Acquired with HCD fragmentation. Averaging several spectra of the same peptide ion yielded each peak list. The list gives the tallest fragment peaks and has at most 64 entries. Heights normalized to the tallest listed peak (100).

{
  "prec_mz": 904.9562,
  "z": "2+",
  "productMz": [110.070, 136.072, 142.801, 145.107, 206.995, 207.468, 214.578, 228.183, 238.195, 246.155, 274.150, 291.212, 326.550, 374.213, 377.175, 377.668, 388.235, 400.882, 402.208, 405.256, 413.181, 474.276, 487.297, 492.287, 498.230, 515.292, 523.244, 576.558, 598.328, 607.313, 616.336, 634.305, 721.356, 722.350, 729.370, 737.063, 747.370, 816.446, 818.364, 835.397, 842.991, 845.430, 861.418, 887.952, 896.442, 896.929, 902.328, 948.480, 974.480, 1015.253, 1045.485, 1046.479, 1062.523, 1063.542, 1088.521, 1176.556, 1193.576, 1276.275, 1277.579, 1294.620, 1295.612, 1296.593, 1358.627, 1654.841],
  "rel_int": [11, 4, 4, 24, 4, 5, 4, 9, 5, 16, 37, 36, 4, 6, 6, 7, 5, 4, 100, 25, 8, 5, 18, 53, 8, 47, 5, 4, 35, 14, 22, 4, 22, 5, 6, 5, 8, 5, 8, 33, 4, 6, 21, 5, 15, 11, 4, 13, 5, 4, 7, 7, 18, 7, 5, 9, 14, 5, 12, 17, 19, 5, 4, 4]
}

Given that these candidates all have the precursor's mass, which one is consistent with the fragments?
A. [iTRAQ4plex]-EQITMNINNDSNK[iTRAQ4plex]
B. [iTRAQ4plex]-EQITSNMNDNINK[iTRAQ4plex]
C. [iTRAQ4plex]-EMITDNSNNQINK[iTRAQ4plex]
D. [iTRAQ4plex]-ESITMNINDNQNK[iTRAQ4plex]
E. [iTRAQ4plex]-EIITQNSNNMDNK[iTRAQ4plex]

The answer is A, [iTRAQ4plex]-EQITMNINNDSNK[iTRAQ4plex]. In terms of matched b and y ions, the counts are 16 for A, 10 for B, 3 for C, 4 for D and 3 for E.

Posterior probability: 99%
Peak identities: {"b2": 402.208, "y3": 492.287, "b3": 515.292, "b1": 274.150, "y1": 291.212, "b4-H2O": 598.328, "y6": 835.397, "y2": 405.256, "whole tag": 145.107, "y5": 721.356, "b4": 616.336, "b6": 861.418, "y10 M+1": 1295.612, "a3": 487.297, "y8": 1062.523, "y10": 1294.620, "a1": 246.155, "p-NH3++": 896.442, "y9": 1193.576, "y4": 607.313, "y7": 948.480, "y10-NH3": 1277.579, "p-NH3++ M+1": 896.929, "b5": 747.370, "y6-NH3": 818.364, "y8 M+1": 1063.542, "y8-NH3 M+1": 1046.479, "y8-NH3": 1045.485, "a2": 374.213, "b5-H2O": 729.370, "y5 M+1": 722.350, "y3-H2O": 474.276}